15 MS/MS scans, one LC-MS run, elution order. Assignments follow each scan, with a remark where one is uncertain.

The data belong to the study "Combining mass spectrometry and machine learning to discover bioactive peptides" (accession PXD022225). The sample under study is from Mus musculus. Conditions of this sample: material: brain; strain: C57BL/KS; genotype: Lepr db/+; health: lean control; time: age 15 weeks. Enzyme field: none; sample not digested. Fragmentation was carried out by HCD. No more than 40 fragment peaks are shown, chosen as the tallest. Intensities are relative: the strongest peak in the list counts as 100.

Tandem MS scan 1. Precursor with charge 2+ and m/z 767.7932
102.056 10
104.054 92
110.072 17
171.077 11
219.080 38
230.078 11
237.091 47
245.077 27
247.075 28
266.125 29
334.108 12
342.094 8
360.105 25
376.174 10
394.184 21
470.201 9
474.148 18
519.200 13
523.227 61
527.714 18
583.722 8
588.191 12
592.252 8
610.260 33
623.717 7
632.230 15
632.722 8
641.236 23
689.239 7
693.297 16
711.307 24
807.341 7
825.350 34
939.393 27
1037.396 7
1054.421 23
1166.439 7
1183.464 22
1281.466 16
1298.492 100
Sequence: HQQESTNNDEDMS
Certainty: very strong
Fragment annotation:
102.056 10 Imm-E
104.054 92 Imm-M
110.072 17 Imm-H
171.077 11 ?
219.080 38 y2-H2O
230.078 11 internal ND
237.091 47 y2
245.077 27 internal DE
247.075 28 internal DM
266.125 29 b2
334.108 12 y3-H2O
342.094 8 internal DED-H2O
360.105 25 internal DED
376.174 10 b3-H2O
394.184 21 b3
470.201 9 b8^2
474.148 18 internal NDED
519.200 13 b9-NH3^2
523.227 61 b4
527.714 18 b9^2
583.722 8 b10-NH3^2
588.191 12 ?
592.252 8 b5-H2O
610.260 33 b5
623.717 7 ?
632.230 15 ?
632.722 8 ?
641.236 23 b11-NH3^2
689.239 7 ?
693.297 16 b6-H2O
711.307 24 b6
807.341 7 b7-H2O
825.350 34 b7
939.393 27 b8
1037.396 7 b9-NH3
1054.421 23 b9
1166.439 7 b10-NH3
1183.464 22 b10
1281.466 16 b11-NH3
1298.492 100 b11

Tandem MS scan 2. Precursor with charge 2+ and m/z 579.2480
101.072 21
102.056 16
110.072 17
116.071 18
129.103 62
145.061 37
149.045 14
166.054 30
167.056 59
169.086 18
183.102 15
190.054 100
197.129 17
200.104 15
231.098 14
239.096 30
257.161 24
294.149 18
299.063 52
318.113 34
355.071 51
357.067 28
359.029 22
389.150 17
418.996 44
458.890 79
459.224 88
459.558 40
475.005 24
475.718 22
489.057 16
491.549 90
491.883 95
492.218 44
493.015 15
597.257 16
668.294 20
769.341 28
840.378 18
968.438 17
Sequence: unidentified

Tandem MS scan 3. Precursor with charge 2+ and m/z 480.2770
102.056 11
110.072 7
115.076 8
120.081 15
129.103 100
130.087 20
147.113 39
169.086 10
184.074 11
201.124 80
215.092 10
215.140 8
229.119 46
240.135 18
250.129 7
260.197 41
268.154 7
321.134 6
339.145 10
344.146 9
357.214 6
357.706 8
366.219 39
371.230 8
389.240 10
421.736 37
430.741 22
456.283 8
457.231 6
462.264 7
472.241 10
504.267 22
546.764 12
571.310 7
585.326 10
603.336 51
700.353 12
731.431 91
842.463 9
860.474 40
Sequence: not identified

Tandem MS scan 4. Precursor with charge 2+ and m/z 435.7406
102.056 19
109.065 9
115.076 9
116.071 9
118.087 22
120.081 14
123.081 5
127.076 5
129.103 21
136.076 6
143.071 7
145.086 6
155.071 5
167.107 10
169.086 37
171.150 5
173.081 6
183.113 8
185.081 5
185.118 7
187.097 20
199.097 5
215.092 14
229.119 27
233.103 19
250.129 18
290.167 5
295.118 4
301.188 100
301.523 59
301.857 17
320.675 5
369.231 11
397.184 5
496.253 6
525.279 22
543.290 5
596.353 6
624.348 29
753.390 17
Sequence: KPGGGQVEV
Certainty: moderate
Fragment annotation:
102.056 19 Imm-E
109.065 9 ?
115.076 9 ?
116.071 9 ?
118.087 22 y1
120.081 14 ?
123.081 5 ?
127.076 5 ?
129.103 21 ?
136.076 6 ?
143.071 7 ?
145.086 6 ?
155.071 5 ?
167.107 10 ?
169.086 37 ?
171.150 5 ?
173.081 6 ?
183.113 8 ?
185.081 5 ?
185.118 7 ?
187.097 20 ?
199.097 5 ?
215.092 14 ?
229.119 27 y2-H2O
233.103 19 ?
250.129 18 ?
290.167 5 ?
295.118 4 ?
301.188 100 ?
301.523 59 ?
301.857 17 ?
320.675 5 ?
369.231 11 ?
397.184 5 ?
496.253 6 ?
525.279 22 b6
543.290 5 ?
596.353 6 a7
624.348 29 b7
753.390 17 b8

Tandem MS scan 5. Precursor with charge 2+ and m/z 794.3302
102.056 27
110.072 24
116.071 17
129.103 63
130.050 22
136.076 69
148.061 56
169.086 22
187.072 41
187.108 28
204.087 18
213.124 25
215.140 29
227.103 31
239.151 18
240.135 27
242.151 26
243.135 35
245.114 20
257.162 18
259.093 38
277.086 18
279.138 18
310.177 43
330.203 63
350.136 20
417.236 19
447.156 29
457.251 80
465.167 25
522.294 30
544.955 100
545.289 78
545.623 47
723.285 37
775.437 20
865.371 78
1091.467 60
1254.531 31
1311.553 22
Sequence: YRASEEEPEYGEE
Certainty: strong
Fragment annotation:
102.056 27 Imm-E
110.072 24 ?
116.071 17 ?
129.103 63 ?
130.050 22 y1-H2O
136.076 69 Imm-Y
148.061 56 y1
169.086 22 ?
187.072 41 ?
187.108 28 ?
204.087 18 ?
213.124 25 ?
215.140 29 ?
227.103 31 ?
239.151 18 ?
240.135 27 ?
242.151 26 ?
243.135 35 ?
245.114 20 ?
257.162 18 ?
259.093 38 y2-H2O
277.086 18 ?
279.138 18 ?
310.177 43 ?
330.203 63 ?
350.136 20 internal EYG
417.236 19 ?
447.156 29 ?
457.251 80 ?
465.167 25 ?
522.294 30 ?
544.955 100 ?
545.289 78 ?
545.623 47 ?
723.285 37 y6
775.437 20 ?
865.371 78 b7
1091.467 60 b9
1254.531 31 b10
1311.553 22 b11

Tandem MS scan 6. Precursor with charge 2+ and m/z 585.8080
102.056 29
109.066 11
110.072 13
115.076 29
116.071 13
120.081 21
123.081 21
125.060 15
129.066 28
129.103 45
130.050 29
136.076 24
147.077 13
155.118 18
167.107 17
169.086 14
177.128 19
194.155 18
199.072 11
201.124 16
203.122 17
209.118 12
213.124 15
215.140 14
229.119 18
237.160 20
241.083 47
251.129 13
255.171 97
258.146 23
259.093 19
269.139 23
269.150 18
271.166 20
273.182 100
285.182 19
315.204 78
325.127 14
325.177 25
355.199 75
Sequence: [+42.0106]-SELNTKTPPAA
Certainty: weak
Fragment annotation:
102.056 29 a1
109.066 11 ?
110.072 13 ?
115.076 29 ?
116.071 13 ?
120.081 21 ?
123.081 21 ?
125.060 15 ?
129.066 28 ?
129.103 45 ?
130.050 29 b1
136.076 24 ?
147.077 13 ?
155.118 18 ?
167.107 17 ?
169.086 14 ?
177.128 19 ?
194.155 18 ?
199.072 11 ?
201.124 16 ?
203.122 17 ?
209.118 12 ?
213.124 15 ?
215.140 14 ?
229.119 18 ?
237.160 20 ?
241.083 47 b2-H2O
251.129 13 ?
255.171 97 ?
258.146 23 y3
259.093 19 b2
269.139 23 ?
269.150 18 ?
271.166 20 ?
273.182 100 ?
285.182 19 ?
315.204 78 ?
325.127 14 ?
325.177 25 ?
355.199 75 y4

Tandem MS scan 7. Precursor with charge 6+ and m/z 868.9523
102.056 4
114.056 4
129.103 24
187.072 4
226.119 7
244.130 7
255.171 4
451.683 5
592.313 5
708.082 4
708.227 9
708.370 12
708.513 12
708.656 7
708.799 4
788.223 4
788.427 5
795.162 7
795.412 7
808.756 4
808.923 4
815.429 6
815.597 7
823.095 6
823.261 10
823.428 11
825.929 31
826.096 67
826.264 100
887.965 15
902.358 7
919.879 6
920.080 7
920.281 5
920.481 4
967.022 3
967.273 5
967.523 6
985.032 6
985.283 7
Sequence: none found

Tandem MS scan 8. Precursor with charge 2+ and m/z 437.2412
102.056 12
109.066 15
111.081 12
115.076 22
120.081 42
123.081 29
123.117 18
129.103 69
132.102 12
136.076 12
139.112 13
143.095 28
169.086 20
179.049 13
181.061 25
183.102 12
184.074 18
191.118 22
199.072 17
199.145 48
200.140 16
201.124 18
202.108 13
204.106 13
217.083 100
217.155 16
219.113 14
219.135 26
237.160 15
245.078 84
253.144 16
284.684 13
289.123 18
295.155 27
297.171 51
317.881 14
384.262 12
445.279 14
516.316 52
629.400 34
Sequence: DEIAKAQV
Certainty: moderate
Fragment annotation:
102.056 12 Imm-E
109.066 15 ?
111.081 12 ?
115.076 22 ?
120.081 42 ?
123.081 29 ?
123.117 18 ?
129.103 69 ?
132.102 12 ?
136.076 12 ?
139.112 13 ?
143.095 28 ?
169.086 20 ?
179.049 13 ?
181.061 25 ?
183.102 12 ?
184.074 18 ?
191.118 22 ?
199.072 17 ?
199.145 48 ?
200.140 16 ?
201.124 18 ?
202.108 13 ?
204.106 13 ?
217.083 100 a2
217.155 16 ?
219.113 14 ?
219.135 26 ?
237.160 15 ?
245.078 84 b2
253.144 16 ?
284.684 13 ?
289.123 18 ?
295.155 27 ?
297.171 51 ?
317.881 14 ?
384.262 12 internal IAKA
445.279 14 y4
516.316 52 y5
629.400 34 y6

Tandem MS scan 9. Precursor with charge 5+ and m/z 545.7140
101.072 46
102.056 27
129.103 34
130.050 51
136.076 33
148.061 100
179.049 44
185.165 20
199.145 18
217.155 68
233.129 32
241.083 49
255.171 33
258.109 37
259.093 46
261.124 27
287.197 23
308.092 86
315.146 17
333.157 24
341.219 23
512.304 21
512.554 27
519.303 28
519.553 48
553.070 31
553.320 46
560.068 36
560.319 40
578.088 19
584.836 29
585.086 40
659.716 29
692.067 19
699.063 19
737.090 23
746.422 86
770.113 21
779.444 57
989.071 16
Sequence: RILEVVKDKAGPHKEIYPYVIQE
Certainty: weak
Fragment annotation:
101.072 46 Imm-Q
102.056 27 Imm-E
129.103 34 ?
130.050 51 y1-H2O
136.076 33 Imm-Y
148.061 100 y1
179.049 44 ?
185.165 20 ?
199.145 18 ?
217.155 68 ?
233.129 32 ?
241.083 49 ?
255.171 33 ?
258.109 37 y2-H2O
259.093 46 y2-NH3
261.124 27 ?
287.197 23 ?
308.092 86 ?
315.146 17 ?
333.157 24 ?
341.219 23 internal VIQ
512.304 21 ?
512.554 27 ?
519.303 28 ?
519.553 48 ?
553.070 31 ?
553.320 46 ?
560.068 36 ?
560.319 40 ?
578.088 19 ?
584.836 29 ?
585.086 40 ?
659.716 29 b17^3
692.067 19 b18^3
699.063 19 ?
737.090 23 ?
746.422 86 b19^3
770.113 21 ?
779.444 57 b20^3
989.071 16 b17^2

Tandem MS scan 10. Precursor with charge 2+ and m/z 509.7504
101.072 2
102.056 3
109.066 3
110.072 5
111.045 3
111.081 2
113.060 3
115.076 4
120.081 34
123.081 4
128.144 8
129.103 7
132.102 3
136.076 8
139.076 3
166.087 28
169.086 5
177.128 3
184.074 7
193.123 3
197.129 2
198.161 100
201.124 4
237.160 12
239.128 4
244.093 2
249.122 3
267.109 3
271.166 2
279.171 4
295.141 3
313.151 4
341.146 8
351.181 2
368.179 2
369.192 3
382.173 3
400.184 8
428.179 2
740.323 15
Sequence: PSQSPAGDLF
Certainty: strong
Fragment annotation:
101.072 2 Imm-Q
102.056 3 ?
109.066 3 ?
110.072 5 ?
111.045 3 ?
111.081 2 ?
113.060 3 ?
115.076 4 ?
120.081 34 Imm-F
123.081 4 ?
128.144 8 ?
129.103 7 ?
132.102 3 ?
136.076 8 ?
139.076 3 ?
166.087 28 y1
169.086 5 ?
177.128 3 ?
184.074 7 ?
193.123 3 ?
197.129 2 ?
198.161 100 ?
201.124 4 ?
237.160 12 ?
239.128 4 ?
244.093 2 internal AGD
249.122 3 ?
267.109 3 ?
271.166 2 ?
279.171 4 y2
295.141 3 b3-H2O
313.151 4 b3
341.146 8 internal PAGD
351.181 2 ?
368.179 2 ?
369.192 3 ?
382.173 3 b4-H2O
400.184 8 b4
428.179 2 ?
740.323 15 b8

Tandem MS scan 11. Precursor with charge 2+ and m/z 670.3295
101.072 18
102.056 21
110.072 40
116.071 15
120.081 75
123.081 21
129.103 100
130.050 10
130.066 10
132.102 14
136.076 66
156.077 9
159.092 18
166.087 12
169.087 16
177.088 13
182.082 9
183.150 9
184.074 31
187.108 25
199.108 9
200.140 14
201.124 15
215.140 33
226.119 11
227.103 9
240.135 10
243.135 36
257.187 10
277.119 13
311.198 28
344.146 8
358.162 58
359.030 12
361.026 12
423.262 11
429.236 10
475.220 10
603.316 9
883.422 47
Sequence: IEDVPFTEKDF
Certainty: moderate
Fragment annotation:
101.072 18 ?
102.056 21 Imm-E
110.072 40 ?
116.071 15 ?
120.081 75 Imm-F
123.081 21 ?
129.103 100 ?
130.050 10 ?
130.066 10 ?
132.102 14 ?
136.076 66 ?
156.077 9 ?
159.092 18 ?
166.087 12 y1
169.087 16 ?
177.088 13 ?
182.082 9 ?
183.150 9 ?
184.074 31 ?
187.108 25 ?
199.108 9 ?
200.140 14 ?
201.124 15 ?
215.140 33 a2
226.119 11 ?
227.103 9 ?
240.135 10 ?
243.135 36 b2
257.187 10 ?
277.119 13 ?
311.198 28 ?
344.146 8 internal EDV
358.162 58 b3
359.030 12 ?
361.026 12 ?
423.262 11 ?
429.236 10 ?
475.220 10 internal PFTE
603.316 9 internal PFTEK
883.422 47 y7

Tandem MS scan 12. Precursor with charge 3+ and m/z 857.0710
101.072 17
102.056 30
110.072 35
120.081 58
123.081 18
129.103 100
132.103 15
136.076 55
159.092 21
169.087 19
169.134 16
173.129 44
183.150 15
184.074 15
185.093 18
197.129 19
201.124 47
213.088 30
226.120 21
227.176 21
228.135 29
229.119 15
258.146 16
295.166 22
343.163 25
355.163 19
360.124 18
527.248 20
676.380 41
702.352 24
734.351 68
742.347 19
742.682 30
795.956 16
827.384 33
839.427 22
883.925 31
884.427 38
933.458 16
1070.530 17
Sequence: unknown

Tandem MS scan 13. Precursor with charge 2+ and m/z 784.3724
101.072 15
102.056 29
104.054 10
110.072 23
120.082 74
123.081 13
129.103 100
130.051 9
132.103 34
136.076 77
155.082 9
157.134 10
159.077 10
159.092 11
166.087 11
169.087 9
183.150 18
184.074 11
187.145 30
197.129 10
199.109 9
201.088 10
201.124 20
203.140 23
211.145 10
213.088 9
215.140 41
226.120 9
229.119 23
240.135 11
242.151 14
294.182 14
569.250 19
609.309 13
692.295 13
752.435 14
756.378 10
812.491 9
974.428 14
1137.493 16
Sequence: TGDTGM[+15.9949]LPANYVEAI
Certainty: strong
Fragment annotation:
101.072 15 ?
102.056 29 Imm-E
104.054 10 Imm-M
110.072 23 ?
120.082 74 ?
123.081 13 ?
129.103 100 ?
130.051 9 ?
132.103 34 y1
136.076 77 Imm-Y
155.082 9 ?
157.134 10 ?
159.077 10 b2
159.092 11 ?
166.087 11 ?
169.087 9 ?
183.150 18 ?
184.074 11 ?
187.145 30 ?
197.129 10 ?
199.109 9 ?
201.088 10 ?
201.124 20 ?
203.140 23 y2
211.145 10 ?
213.088 9 ?
215.140 41 ?
226.120 9 ?
229.119 23 ?
240.135 11 ?
242.151 14 ?
294.182 14 ?
569.250 19 ?
609.309 13 ?
692.295 13 b7
752.435 14 ?
756.378 10 ?
812.491 9 ?
974.428 14 b10
1137.493 16 b11

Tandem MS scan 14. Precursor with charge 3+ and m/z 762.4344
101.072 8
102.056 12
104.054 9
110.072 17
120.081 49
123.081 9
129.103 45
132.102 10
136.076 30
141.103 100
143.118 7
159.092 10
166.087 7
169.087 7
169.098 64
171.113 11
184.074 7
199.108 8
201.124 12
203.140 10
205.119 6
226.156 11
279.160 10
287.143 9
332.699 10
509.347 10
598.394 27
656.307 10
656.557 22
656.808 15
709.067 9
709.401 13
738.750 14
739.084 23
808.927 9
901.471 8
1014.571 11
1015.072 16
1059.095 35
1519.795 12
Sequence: APPTAYIDFARQKLDPKIAVA
Certainty: weak
Fragment annotation:
101.072 8 Imm-Q
102.056 12 ?
104.054 9 ?
110.072 17 ?
120.081 49 Imm-F
123.081 9 ?
129.103 45 ?
132.102 10 ?
136.076 30 Imm-Y
141.103 100 a2
143.118 7 ?
159.092 10 ?
166.087 7 ?
169.087 7 ?
169.098 64 b2
171.113 11 y2-H2O
184.074 7 ?
199.108 8 internal PT
201.124 12 ?
203.140 10 ?
205.119 6 ?
226.156 11 internal PK
279.160 10 ?
287.143 9 ?
332.699 10 ?
509.347 10 internal PKIAV
598.394 27 y6
656.307 10 ?
656.557 22 ?
656.808 15 ?
709.067 9 ?
709.401 13 ?
738.750 14 y20^3
739.084 23 y20^3 iso1
808.927 9 ?
901.471 8 ?
1014.571 11 ?
1015.072 16 ?
1059.095 35 y19^2
1519.795 12 ?

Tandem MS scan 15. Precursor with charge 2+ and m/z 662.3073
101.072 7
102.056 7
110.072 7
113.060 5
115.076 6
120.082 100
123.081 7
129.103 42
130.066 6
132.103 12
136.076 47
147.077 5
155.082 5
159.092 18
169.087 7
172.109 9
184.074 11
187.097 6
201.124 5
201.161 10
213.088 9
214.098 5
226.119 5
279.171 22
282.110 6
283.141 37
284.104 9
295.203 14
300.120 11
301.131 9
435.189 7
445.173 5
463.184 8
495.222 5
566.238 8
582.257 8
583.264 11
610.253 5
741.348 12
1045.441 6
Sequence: WNPGQPDSYFL
Certainty: strong
Fragment annotation:
101.072 7 Imm-Q
102.056 7 ?
110.072 7 ?
113.060 5 ?
115.076 6 ?
120.082 100 Imm-F
123.081 7 ?
129.103 42 ?
130.066 6 ?
132.103 12 y1
136.076 47 Imm-Y
147.077 5 ?
155.082 5 internal PG
159.092 18 Imm-W
169.087 7 ?
172.109 9 ?
184.074 11 ?
187.097 6 ?
201.124 5 ?
201.161 10 ?
213.088 9 internal PD
214.098 5 ?
226.119 5 internal QP
279.171 22 y2
282.110 6 internal PDS-H2O
283.141 37 internal PGQ
284.104 9 b2-NH3
295.203 14 ?
300.120 11 internal PDS
301.131 9 b2
435.189 7 ?
445.173 5 ?
463.184 8 internal PDSY
495.222 5 internal PGQPD
566.238 8 b5-NH3
582.257 8 internal PGQPDS
583.264 11 b5
610.253 5 internal PDSYF
741.348 12 y6
1045.441 6 b9